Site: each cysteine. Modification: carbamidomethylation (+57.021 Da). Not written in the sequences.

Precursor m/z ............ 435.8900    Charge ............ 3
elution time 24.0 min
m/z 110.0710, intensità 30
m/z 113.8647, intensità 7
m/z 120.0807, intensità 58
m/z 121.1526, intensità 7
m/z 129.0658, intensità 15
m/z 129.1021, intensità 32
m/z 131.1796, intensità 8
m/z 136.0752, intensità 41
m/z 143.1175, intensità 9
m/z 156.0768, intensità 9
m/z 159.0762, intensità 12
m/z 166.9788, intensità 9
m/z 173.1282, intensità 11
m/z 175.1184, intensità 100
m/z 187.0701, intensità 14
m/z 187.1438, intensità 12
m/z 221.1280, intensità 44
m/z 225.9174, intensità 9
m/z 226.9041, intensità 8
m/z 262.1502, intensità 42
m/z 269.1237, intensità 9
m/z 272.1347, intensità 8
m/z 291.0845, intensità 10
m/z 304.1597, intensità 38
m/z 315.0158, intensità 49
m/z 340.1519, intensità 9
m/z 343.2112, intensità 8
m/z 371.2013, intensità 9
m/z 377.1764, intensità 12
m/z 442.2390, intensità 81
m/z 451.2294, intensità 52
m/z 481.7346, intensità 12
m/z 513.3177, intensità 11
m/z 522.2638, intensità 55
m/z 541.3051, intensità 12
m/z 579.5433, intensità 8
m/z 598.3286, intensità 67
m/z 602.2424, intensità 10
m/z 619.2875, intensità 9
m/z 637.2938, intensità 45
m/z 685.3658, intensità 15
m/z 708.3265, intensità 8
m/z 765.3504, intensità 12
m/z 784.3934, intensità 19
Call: DRVAVGADAFER, 99%
Mods: none
Calculated mass: 1304.6473 Da
Explained intensity: 64%
Cleavages seen: 10 of 11
Organism: Homo sapiens
Neutral mass: 1304.648 Da
Peak assignments:
- 120.0807: imm(F)
- 129.0658: internal GA
- 159.0762: internal AD-CO
- 175.1184: y1
- 187.0701: internal AD
- 262.1502: b5-H2O++
- 272.1347: b2
- 304.1597: y2
- 343.2112: a3
- 371.2013: b3
- 442.2390: b4
- 451.2294: y3
- 522.2638: y4
- 541.3051: b5
- 598.3286: b6
- 619.2875: y5-H2O
- 637.2938: y5
- 708.3265: y6
- 765.3504: y7
- 784.3934: b8

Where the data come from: The sample is from Homo sapiens. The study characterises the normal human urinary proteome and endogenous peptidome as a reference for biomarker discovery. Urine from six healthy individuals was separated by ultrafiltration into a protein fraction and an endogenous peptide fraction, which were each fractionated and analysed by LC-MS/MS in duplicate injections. Sample conditions: material: urine; clinical group: healthy; extract: protein fraction (ultrafiltration retentate, digested); fraction: fraction 6; method: LC-MS/MS, Q Exactive. Note that fragmentation was by HCD.